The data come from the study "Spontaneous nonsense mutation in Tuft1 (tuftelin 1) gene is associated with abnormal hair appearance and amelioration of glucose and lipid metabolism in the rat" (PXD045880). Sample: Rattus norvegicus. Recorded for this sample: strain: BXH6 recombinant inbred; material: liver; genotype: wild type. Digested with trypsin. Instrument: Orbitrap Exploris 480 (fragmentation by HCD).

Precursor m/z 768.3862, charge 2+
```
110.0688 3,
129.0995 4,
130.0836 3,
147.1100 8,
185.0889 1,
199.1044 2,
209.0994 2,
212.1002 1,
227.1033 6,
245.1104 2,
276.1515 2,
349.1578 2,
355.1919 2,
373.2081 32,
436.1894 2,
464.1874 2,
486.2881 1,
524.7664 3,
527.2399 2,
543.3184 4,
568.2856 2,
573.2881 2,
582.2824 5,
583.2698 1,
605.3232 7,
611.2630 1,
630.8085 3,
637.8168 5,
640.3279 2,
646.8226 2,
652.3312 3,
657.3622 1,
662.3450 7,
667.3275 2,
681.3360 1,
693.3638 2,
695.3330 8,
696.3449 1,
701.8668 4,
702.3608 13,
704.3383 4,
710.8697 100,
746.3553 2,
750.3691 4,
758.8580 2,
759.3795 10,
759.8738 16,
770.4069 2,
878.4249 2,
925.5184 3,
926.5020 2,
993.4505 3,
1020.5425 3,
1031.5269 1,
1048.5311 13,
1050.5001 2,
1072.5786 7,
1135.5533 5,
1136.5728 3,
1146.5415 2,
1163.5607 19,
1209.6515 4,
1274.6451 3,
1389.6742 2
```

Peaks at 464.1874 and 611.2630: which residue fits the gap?
Observed 147.0756, residue mass 147.0684, matched to phenylalanine (F).

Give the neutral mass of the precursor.
Evaluating 2 × (m/z − 1.00728) gives 1534.758 Da.

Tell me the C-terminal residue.
It is lysine (K).

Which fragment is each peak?
147.1100 -> y1 +K; 276.1515 -> y2 +E; 373.2081 -> y3 +P; 486.2881 -> y4 +L; 543.3184 -> y5 +G; 925.5184 -> y8 +RPE; 1072.5786 -> y9 +F; 1209.6515 -> y10 +H; 605.3232 -> y10++; 662.3450 -> y11++ +N; 710.8697 -> y12++ +P; 464.1874 -> b4; 611.2630 -> b5 +F; 993.4505 -> b8 +RPE; 1163.5607 -> b10 +GL; 582.2824 -> b10++; 630.8085 -> b11++ +P; 1389.6742 -> b12 +E; 695.3330 -> b12++; 355.1919 -> y3-H2O; 701.8668 -> y12-H2O++; 702.3608 -> y12-NH3++; 1146.5415 -> b10-NH3; 573.2881 -> b10-H2O++; 185.0889 -> a2; 759.3795 -> precursor-H2O++; 759.8738 -> precursor-NH3++; 227.1033 -> int. PE; 652.3312 -> int. PNHFR; 110.0688 -> imm. H

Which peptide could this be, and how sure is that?
DPNHFRPEGLPEK [confident, 99%]

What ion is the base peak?
The ion y12++ accounts for m/z 710.8697: the last 12 residues (PNHFRPEGLPEK), charge 2+.

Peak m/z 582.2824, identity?
m/z 582.2824 corresponds to b10++, i.e. the first 10 residues (DPNHFRPEGL), charge 2+.